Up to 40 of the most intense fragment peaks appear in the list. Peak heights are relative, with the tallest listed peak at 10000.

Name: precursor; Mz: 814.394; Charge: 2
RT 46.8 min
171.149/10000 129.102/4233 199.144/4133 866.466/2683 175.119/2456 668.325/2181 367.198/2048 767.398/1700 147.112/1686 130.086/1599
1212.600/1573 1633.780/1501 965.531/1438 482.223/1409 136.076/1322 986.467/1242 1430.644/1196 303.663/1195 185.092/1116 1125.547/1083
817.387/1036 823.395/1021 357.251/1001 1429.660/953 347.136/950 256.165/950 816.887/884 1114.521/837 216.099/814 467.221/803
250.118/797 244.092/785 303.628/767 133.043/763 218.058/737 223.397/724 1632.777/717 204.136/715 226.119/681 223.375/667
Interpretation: VVGC[Carbamidomethyl]SC[Carbamidomethyl]VVVK[Carboxymethyl]DYGK
Estimated probability: 0.75
Competing matches: anything else, probability 0.25
Fragment assignments: 147.112 [y1]; 204.136 [y2]; 367.198 [y3]; 482.223 [y4]; 668.325 [y5]; 767.398 [y6]; 866.466 [y7]; 965.531 [y8]; 1125.547 [y9]; 1212.600 [y10]; 1429.660 [y12]; 199.144 [b2]; 256.165 [b3]; 129.102 [y1-H2O]; 130.086 [y1-NH3]; 171.149 [a2]; 218.058 [internal-GC[Carbamidomethyl]]; 347.136 [internal-SC[Carbamidomethyl]V]; 133.043 [Imm-C(cam)]; 136.076 [Imm-Y]

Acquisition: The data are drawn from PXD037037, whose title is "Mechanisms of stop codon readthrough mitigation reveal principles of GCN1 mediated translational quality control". Species in the dataset: Caenorhabditis elegans and Homo sapiens. Digestion of the proteins employed trypsin. Mass spectrometer Q Exactive HF, fragmentation HCD.